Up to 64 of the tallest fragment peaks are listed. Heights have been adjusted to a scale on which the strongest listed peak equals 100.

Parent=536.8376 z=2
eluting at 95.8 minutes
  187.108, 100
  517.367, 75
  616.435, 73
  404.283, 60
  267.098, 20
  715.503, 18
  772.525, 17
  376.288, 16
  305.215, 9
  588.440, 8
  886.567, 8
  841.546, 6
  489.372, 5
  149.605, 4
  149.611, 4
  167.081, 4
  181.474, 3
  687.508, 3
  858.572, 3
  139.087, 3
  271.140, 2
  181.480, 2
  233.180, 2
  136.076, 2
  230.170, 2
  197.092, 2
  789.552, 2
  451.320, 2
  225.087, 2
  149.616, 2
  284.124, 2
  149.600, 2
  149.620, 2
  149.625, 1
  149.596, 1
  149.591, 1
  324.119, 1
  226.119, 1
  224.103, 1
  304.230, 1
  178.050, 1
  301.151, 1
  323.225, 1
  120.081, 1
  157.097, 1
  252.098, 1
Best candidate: [+304.2071]-VIVVGNPA
Match confidence: almost certain
Molecular formula: C43[13C]7H86N10[15N]2O13; Theoretical neutral mass: 1071.6613 Da; Precursor error: -0.6 ppm; Cleavages seen: 6 of 7; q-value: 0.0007; Specificity: one end was not made by the enzyme; Order taken from the database: P7-A8
Peaks accounted for:
157.097 → int VG
187.108 → y2
271.140 → int VGN
284.124 → y3-NH3
301.151 → y3
305.215 → intact tag
376.288 → a1
404.283 → b1
489.372 → a2
517.367 → b2
588.440 → a3
616.435 → b3
687.508 → a4
715.503 → b4
772.525 → b5
858.572 → a6
886.567 → b6

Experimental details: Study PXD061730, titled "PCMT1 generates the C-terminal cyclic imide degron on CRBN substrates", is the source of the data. Species listed for the study: Homo sapiens and Mus musculus. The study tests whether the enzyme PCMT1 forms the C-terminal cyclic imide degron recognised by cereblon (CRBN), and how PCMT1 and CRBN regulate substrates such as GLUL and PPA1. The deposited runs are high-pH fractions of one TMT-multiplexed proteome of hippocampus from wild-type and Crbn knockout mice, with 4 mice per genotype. Sample conditions: run type: fraction series; material: hippocampus; tmt channels: wild type and Crbn knockout mice (4 each); fraction: 4. enzyme=trypsin. Recorded with HCD fragmentation (instrument: Orbitrap Eclipse).